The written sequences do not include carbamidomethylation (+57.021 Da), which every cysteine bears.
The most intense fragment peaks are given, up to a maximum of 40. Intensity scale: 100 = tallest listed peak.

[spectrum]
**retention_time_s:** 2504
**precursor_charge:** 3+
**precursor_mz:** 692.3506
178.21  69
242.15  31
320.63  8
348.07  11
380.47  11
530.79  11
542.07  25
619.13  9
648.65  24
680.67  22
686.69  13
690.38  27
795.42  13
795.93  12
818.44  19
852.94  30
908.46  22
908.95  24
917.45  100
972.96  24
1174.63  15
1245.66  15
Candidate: LQEDTDKANK(gg)QSSVLER [95%]
Molecular formula: C84H143N27O34; Calculated monoisotopic mass: 2074.0291 Da; Error: +0.4 ppm; Matched intensity: 64%; From protein: Nucleoprotein TPR (TPR, P12270); Organism: Homo sapiens
Annotation: b2 242.15, y8 2+ 530.79, precursor-NH3 3+ 686.69, y6 690.38, y13 2+ 795.42, y7 818.44, y14 2+ 852.94, y15-H2O 2+ 908.46, y15-NH3 2+ 908.95, y15 2+ 917.45, y16-NH3 2+ 972.96, y9 1174.63, y10 1245.66

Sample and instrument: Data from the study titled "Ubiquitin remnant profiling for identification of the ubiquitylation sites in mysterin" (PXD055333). Source organism: Homo sapiens. Recorded for this sample: strain: HEK293T; material: cells; genotype: mysterin wild type overexpression; extract: K-ε-GG ubiquitin remnant peptide enrichment. The proteins underwent trypsin digestion. Setup: Orbitrap Fusion Lumos, HCD.